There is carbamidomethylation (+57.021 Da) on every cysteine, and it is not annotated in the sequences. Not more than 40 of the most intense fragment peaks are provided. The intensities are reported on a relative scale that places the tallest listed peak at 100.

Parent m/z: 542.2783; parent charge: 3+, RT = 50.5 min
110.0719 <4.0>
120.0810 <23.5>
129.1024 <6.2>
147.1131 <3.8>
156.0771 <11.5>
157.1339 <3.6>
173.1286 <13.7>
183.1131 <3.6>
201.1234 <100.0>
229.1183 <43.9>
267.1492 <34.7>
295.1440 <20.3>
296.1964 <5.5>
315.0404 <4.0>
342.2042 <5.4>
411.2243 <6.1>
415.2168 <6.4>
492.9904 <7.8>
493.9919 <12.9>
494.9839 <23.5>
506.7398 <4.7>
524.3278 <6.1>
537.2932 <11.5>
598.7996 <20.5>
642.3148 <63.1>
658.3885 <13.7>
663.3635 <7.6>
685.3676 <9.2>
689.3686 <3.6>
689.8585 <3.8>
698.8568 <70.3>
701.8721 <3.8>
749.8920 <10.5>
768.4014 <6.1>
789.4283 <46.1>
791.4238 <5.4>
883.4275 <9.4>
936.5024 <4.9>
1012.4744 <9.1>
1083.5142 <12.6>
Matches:
  DIISIAEDEDLRVH, confident
Molecular formula: C69H113N19O26; Monoisotopic mass: 1623.8104 Da; Precursor mass error: +1.6 ppm; Matched intensity: 57%; Bonds covered: 9 of 13; Protein match: X-ray repair cross-complementing protein 6 (XRCC6, P12956); Position in protein: 219-232; Organism: Homo sapiens; Measured neutral mass: 1623.813 Da; Stretches of unproven order: D1-I2, E9-D10, L11-V13
Ions assigned: imm. H = 110.0719, y1 = 156.0771, a2 = 201.1234, b2 = 229.1183, b3 = 342.2042, b4-18 = 411.2243, y8^2+ = 506.7398, y4 = 524.3278, y10^2+ = 598.7996, y11^2+ = 642.3148, y12-18^2+ = 689.8585, y12^2+ = 698.8568, y6 = 768.4014, y7 = 883.4275, y8 = 1012.4744, y9 = 1083.5142

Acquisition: Organism(s): Homo sapiens. These are HCD spectra.